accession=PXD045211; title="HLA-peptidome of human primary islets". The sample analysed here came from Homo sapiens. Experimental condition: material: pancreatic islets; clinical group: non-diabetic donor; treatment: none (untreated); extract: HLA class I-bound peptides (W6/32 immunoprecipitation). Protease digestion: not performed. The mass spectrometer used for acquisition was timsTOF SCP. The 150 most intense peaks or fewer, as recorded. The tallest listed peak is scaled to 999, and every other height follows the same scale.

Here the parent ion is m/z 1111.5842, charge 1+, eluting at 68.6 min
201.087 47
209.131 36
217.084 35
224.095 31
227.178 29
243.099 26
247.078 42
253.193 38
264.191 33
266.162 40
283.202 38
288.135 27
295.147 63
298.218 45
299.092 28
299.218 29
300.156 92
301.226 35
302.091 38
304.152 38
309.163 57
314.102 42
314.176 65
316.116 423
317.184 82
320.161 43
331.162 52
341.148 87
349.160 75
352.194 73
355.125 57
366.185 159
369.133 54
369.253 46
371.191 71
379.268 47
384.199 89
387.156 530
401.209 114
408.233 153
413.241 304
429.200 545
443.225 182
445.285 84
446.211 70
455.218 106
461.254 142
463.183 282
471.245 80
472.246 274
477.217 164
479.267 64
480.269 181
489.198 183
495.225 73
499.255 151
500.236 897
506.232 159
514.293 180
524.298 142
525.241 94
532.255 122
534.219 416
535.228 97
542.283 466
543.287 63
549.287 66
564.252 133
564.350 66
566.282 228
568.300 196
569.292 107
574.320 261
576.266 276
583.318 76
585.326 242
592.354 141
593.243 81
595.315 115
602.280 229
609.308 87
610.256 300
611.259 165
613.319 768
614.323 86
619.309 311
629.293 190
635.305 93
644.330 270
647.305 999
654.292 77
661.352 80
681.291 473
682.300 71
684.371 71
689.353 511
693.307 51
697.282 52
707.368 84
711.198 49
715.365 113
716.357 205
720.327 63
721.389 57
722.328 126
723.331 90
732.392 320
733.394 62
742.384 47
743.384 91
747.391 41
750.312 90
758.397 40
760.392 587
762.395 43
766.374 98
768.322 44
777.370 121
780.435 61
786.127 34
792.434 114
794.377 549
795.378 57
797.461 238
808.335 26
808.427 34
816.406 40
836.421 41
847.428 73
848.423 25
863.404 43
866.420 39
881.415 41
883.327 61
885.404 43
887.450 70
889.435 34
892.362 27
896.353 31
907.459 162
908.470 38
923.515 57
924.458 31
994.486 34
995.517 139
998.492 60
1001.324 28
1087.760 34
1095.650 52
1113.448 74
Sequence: ILADEAFFSV (prob. 0.99)
Calculated mass: 1110.5597 Da; Error: +15.5 ppm; Bonds covered: 9 of 9; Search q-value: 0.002; From protein: DNA-dependent protein kinase catalytic subunit (PRKDC, P78527); Position in protein: 544-553; Protein's organism: Homo sapiens
Labelled peaks: 613.319 b6, 760.392 b7, 542.283 b5, 732.392 a7, 413.241 b4, 585.326 a6, 514.293 a5, 907.459 b8, 499.255 y4, 595.315 b6-H2O, 614.323 b6+i, 352.194 y3, 543.287 b5+i, 733.394 a7+i, 998.492 y9, 742.384 b7-H2O, 298.218 b3, 885.404 y8, 908.470 b8+i, 994.486 b9, 889.435 b8-H2O, 227.178 b2